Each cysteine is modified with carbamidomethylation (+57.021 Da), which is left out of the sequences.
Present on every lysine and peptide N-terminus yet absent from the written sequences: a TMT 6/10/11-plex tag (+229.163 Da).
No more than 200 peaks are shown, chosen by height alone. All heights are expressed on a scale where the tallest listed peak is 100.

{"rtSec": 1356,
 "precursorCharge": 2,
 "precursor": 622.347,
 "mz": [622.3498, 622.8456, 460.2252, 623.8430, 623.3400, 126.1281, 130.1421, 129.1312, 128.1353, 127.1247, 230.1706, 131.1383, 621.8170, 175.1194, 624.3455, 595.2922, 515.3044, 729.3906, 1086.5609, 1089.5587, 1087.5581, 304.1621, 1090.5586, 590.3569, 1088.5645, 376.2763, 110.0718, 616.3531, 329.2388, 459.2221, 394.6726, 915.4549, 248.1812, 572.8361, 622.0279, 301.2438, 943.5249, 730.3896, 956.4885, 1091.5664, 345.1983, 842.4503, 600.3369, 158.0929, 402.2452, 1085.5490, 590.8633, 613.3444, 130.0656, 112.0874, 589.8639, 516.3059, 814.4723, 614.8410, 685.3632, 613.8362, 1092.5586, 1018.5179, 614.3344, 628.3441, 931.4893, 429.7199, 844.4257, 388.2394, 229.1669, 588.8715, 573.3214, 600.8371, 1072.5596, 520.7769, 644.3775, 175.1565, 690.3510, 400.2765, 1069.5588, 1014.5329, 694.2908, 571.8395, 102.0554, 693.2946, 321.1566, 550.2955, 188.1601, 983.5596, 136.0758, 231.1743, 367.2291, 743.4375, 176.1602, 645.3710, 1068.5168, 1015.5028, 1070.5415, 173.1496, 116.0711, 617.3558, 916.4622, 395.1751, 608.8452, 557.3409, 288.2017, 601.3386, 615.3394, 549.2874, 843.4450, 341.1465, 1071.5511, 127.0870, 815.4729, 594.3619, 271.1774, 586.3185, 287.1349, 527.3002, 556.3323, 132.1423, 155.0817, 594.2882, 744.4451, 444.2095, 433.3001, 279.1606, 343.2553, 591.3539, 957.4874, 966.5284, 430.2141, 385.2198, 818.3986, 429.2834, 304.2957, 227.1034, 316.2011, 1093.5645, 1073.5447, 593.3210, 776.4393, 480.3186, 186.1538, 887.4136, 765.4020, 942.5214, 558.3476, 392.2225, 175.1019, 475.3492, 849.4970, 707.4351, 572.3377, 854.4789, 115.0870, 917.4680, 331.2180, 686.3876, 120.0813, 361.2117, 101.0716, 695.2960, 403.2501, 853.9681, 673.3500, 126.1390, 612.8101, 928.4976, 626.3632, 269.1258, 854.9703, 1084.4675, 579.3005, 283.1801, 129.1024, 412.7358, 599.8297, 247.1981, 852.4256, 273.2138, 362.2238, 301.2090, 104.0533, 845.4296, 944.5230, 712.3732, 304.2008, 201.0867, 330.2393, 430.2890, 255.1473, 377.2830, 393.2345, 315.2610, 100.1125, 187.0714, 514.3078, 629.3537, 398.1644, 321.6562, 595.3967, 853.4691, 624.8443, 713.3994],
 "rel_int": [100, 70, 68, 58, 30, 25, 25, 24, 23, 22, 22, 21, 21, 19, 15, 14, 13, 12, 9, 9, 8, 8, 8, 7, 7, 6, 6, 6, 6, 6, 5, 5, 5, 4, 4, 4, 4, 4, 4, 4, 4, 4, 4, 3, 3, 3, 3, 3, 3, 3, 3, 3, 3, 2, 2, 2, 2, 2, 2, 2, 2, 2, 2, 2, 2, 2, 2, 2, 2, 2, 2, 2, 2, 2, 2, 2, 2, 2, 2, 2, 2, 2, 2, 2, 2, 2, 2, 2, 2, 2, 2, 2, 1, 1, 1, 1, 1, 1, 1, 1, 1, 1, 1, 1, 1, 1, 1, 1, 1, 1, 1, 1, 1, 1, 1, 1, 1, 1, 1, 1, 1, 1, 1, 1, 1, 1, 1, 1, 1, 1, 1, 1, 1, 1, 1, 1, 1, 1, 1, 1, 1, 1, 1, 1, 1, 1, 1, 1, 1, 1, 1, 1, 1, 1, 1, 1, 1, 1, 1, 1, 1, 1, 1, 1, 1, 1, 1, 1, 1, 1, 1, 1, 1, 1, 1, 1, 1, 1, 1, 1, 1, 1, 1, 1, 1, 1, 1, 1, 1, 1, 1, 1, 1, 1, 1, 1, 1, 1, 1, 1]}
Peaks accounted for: 102.0554 Imm-E; 112.0874 Imm-R-NH3; 126.1281 reporter; 127.1247 reporter; 128.1353 reporter; 129.1312 reporter; 130.1421 reporter; 131.1383 reporter; 132.1423 reporter iso1; 158.0929 y1-NH3; 175.1194 y1; 230.1706 cleaved tag; 231.1743 cleaved tag iso1; 271.1774 y2-NH3; 288.2017 y2; 301.2438 a1; 329.2388 b1; 330.2393 b1 iso1; 341.1465 internal PEN; 385.2198 y3-NH3; 400.2765 b2; 402.2452 y3; 403.2501 y3 iso1; 515.3044 b3; 516.3059 b3 iso1; 613.3444 precursor-H2O(2+); 613.8362 precursor-NH3(2+); 614.3344 precursor-NH3(2+) iso1; 614.8410 precursor-NH3(2+) iso2; 615.3394 precursor-NH3(2+) iso3; 616.3531 b4; 617.3558 b4 iso1; 622.3498 precursor(2+); 622.8456 precursor(2+) iso1; 628.3441 y5; 712.3732 y6-NH3; 713.3994 b5; 729.3906 y6; 730.3896 y6 iso1; 842.4503 b6; 844.4257 y7; 845.4296 y7 iso1; 915.4549 y8; 916.4622 y8 iso1; 917.4680 y8 iso2; 928.4976 a7; 956.4885 b7; 957.4874 b7 iso1; 1069.5588 b8
Assignment: VADTPENLR
ID confidence: 99%
Modifications: only the fixed ones; Elemental formula: C50[13C]4H91N14[15N]O18; Theoretical neutral mass: 1242.6771 Da; Bond coverage: 8 of 8; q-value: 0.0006; Peptide ends: one end was not made by the enzyme; Order not fixed by the main ion series: none

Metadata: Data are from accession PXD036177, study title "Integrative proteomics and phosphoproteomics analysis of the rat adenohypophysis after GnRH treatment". The biological source of the sample is Rattus norvegicus. Conditions of this sample: material: adenohypophysis; multiplexed conditions: negative control and GnRH (gonadorelin) treated. The peptides come from proteins digested with trypsin. Instrument and fragmentation method: Q Exactive HF, HCD.